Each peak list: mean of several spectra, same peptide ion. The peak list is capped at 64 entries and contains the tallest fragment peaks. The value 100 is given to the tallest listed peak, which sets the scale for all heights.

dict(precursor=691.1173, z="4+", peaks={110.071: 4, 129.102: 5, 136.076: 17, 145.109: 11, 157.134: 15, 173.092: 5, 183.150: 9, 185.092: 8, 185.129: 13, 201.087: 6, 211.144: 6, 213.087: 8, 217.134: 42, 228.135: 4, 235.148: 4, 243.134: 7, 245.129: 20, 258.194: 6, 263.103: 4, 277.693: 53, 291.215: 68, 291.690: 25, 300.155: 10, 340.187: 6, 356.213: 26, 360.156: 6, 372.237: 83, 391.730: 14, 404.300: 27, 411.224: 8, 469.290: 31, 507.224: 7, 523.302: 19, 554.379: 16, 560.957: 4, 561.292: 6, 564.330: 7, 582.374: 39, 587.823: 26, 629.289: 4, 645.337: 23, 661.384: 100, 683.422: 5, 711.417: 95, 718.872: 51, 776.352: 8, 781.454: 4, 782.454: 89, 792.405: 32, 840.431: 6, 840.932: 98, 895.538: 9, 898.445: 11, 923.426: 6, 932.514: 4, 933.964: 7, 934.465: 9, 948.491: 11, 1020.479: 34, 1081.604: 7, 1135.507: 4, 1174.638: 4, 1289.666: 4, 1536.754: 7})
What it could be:
- [+144.1021]-LNPIEALADPFFDELRDPC[+57.0215]IK[+144.1021]: 99%
PTMs: an iTRAQ 4-plex tag on the N-terminus, carbamidomethylation on C19 and an iTRAQ 4-plex tag on K21 | Backbone bonds with an ion: 19 of 20 | Order taken from the database: R16-D17
Annotation: [(145.109, "tag ion"), (157.134, "int AL-CO"), (173.092, "int EA-CO"), (183.150, "int PI-CO"), (185.092, "int DP-CO"), (185.129, "int AL"), (201.087, "int EA"), (211.144, "int PI"), (213.087, "int DP"), (217.134, "int PF-CO"), (243.134, "int IE"), (245.129, "int PF"), (258.194, "b1+"), (263.103, "int FD"), (291.215, "y1+"), (300.155, "int LAD"), (340.187, "int PIE"), (360.156, "int DPF"), (372.237, "b2+"), (404.300, "y2+"), (411.224, "int PIEA"), (469.290, "b3+"), (507.224, "int DPFF"), (523.302, "y7++"), (554.379, "a4+"), (560.957, "y12+++"), (561.292, "y12+++ M+1"), (564.330, "y3+"), (582.374, "b4+"), (587.823, "y8++"), (645.337, "y9++"), (661.384, "y4+"), (683.422, "a5+"), (711.417, "b5+"), (718.872, "y10++"), (782.454, "b6+"), (792.405, "y11++"), (840.932, "y12++"), (895.538, "b7+"), (898.445, "y13++"), (932.514, "y6+"), (933.964, "y14++"), (934.465, "y14++ M+1"), (1081.604, "b9+"), (1174.638, "y8+"), (1289.666, "y9+")]

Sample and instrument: Source species: Plasmodium falciparum. The fragmentation method was HCD.